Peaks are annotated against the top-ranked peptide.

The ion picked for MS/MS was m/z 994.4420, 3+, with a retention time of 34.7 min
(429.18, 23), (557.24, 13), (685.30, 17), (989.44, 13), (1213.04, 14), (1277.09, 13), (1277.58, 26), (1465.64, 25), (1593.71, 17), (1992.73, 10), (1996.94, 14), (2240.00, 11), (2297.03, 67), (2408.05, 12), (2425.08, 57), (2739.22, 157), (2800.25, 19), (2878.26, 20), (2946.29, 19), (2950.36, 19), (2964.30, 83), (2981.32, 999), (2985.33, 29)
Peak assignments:
| m/z | ion |
|---|---|
| 2981.32 | p |
| 2739.22 | y21 |
| 2297.03 | y18 |
| 2425.08 | y19 |
| 1277.58 | y20(2+) M+1 |
| 1465.64 | y11 |
| 429.18 | b3 |
| 2800.25 | b22 |
| 1593.71 | y12 |
| 685.30 | b5 |
| 1996.94 | b16-H2O |
| 1213.04 | y19(2+) |
| 557.24 | b4 |
| 1277.09 | y20(2+) |
| 2408.05 | y19-NH3 |
| 2240.00 | y17 |
Candidate peptides:
  NQWQQGQFWGQKPWSQHYHQGYY	very likely, 90%
Modifications: none
Formula: C140H177N39O36
Protein match: Heterogeneous nuclear ribonucleoprotein U (HNRNPU, Q00839)
Position in protein: 803-825
Organism: Homo sapiens
Observed mass: 2980.304 Da

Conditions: The sample material stems from Homo sapiens. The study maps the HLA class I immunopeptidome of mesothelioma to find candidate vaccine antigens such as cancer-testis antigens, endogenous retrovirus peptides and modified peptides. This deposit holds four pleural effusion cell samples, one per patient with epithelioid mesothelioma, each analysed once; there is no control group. The sample: material: pleural effusion cells; clinical group: epithelioid malignant pleural mesothelioma; extract: HLA class I peptides (W6/32 immunoprecipitation). These peptides were analyzed without prior protease digestion. The instrument in this experiment was Bruker Daltonics timsTOF series.